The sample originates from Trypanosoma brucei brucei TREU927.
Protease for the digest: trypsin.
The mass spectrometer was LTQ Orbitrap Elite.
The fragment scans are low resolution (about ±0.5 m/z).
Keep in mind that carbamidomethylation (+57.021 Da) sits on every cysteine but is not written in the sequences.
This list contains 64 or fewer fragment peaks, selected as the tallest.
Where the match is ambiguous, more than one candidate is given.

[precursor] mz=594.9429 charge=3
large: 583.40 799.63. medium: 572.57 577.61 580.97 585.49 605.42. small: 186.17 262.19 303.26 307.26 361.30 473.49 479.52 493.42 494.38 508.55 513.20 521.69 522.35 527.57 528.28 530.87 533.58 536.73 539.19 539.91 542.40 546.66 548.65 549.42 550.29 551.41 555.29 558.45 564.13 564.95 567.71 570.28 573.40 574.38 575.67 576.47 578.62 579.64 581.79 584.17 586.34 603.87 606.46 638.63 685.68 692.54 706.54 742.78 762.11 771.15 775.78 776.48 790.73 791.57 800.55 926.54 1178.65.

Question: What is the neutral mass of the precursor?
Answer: 1781.807 Da, calculated as (m/z − 1.00728) × 3.

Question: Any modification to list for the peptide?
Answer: No reportable modification.

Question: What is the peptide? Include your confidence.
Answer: GQGGNYDRNDTPFVSR (near certain)

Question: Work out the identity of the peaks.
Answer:
- 186.17: b2+
- 303.26: y5++
- 546.66: y9++
- 577.61: b6+
- 578.62: b6+ 13C
- 580.97: b11-H2O++
- 605.42: y5+
- 606.46: y5+ 13C
- 685.68: y11++
- 706.54: y6+
- 742.78: y12++
- 771.15: y13++
- 799.63: y14++